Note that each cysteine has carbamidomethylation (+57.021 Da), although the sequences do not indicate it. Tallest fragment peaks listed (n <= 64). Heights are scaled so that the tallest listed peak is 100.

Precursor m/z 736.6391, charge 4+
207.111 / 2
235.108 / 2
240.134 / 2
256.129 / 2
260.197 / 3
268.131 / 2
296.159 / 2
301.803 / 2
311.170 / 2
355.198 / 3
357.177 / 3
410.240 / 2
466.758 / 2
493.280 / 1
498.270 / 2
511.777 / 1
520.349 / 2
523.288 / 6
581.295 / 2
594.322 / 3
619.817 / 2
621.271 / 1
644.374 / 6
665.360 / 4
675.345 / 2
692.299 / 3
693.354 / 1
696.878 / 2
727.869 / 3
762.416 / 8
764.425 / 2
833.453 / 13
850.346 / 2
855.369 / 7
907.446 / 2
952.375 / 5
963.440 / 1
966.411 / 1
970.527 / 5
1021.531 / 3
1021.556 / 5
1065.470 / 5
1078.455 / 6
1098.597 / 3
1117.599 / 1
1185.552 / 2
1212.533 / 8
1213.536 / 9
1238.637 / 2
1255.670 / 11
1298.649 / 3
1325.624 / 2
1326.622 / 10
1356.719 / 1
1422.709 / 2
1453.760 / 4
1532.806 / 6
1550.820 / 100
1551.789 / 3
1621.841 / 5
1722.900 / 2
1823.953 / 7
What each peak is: 644.374 is y6; 970.527 is y9 +PTQ; 1255.670 is y12 +PST; 1356.719 is y13 +T; 1453.760 is y14 +P; 1550.820 is y15 +P; 1621.841 is y16 +A; 1722.900 is y17 +T; 1823.953 is y18 +T; 665.360 is y20+++ +AV; 357.177 is b4; 1021.531 is b12; 1238.637 is y12-NH3; 619.817 is y12-NH3++; 1532.806 is y15-H2O; 268.131 is b3-H2O; 693.354 is b8-H2O; 240.134 is PAA internal; 256.129 is APS internal; 296.159 is PPT internal; 311.170 is PAAA internal; 355.198 is PSAV internal; 410.240 is PAAAV internal; 498.270 is PTGNK internal; 523.288 is PAPSAV internal; 581.295 is PPTPST internal
First choice: STPAPSAVPAAAVTTAPPTPSTPTQPTGNKK, good, 90%
Calculated monoisotopic mass: 2942.5349 Da
Share of listed intensity explained: 59%
Cleavages seen: 12 of 30
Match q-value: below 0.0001
Organism: Sordaria macrospora
Neutral mass: 2942.527 Da
Stretches of unproven order: S1-A4, P5-A11, P20-T22, P23-Q25, P26-K31

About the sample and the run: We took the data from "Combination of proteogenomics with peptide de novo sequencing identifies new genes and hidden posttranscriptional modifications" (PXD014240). Species sampled: Sordaria macrospora. Sample conditions: strain: R19027 (wild type); genotype: wild type; genome: PRJNA391581; material: mycelium; time: 7 days; medium: BMM liquid medium; method: trypsin digestion, pH 8. Digested with trypsin.